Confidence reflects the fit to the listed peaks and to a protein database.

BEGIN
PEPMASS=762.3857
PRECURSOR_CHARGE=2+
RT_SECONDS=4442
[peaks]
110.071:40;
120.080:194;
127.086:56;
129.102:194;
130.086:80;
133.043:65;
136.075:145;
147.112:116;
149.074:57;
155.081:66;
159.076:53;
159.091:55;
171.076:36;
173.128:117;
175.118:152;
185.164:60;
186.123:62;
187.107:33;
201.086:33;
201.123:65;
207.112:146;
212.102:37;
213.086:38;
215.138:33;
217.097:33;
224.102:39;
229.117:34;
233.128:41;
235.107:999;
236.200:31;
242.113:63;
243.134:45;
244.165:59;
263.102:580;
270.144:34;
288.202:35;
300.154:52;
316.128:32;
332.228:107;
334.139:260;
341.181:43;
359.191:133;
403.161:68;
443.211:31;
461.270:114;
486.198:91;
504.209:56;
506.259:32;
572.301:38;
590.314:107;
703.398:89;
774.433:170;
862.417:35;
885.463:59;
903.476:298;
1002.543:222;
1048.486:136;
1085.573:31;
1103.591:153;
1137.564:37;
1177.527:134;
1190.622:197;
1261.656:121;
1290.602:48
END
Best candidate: DFASTVEALEEGKK
Probability correct: 0.99
Molecular formula: C66H106N16O25; Calculated mass: 1522.7515 Da; Source protein: Myosin-11 (MYH11, P35749); Residues: 1382-1395; Protein's organism: Homo sapiens; Observed mass: 1522.757 Da; Residues whose order the peaks leave open: D1-F2, G12-K13
Explained peaks: 147.112 (y1) | 332.228 (y3) | 461.270 (y4) | 590.314 (y5) | 703.398 (y6) | 774.433 (y7) | 903.476 (y8) | 1002.543 (y9) | 1103.591 (y10) | 1190.622 (y11) | 1261.656 (y12) | 263.102 (b2) | 334.139 (b3) | 129.102 (y1-H2O) | 130.086 (y1-NH3) | 572.301 (y5-H2O) | 885.463 (y8-H2O) | 1085.573 (y10-H2O) | 316.128 (b3-H2O) | 403.161 (b4-H2O) | 504.209 (b5-H2O) | 235.107 (a2) | 159.076 (internal AS) | 173.128 (internal TV-CO) | 186.123 (internal GK) | 201.086 (internal EA) | 201.123 (internal TV) | 215.138 (internal LE-CO) | 229.117 (internal VE) | 243.134 (internal LE) | 300.154 (internal VEA) | 359.191 (internal ASTV) | 443.211 (internal EALE) | 120.080 (imm. F)

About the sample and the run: The sample material stems from Homo sapiens. Experimental condition: clinical group: histologically normal; time: adult; material: rectum; extract: basic reversed-phase peptide fractionation; method: basic reversed-phase fractionation, LTQ Orbitrap Elite; fraction: 09. The data were collected using HCD fragmentation.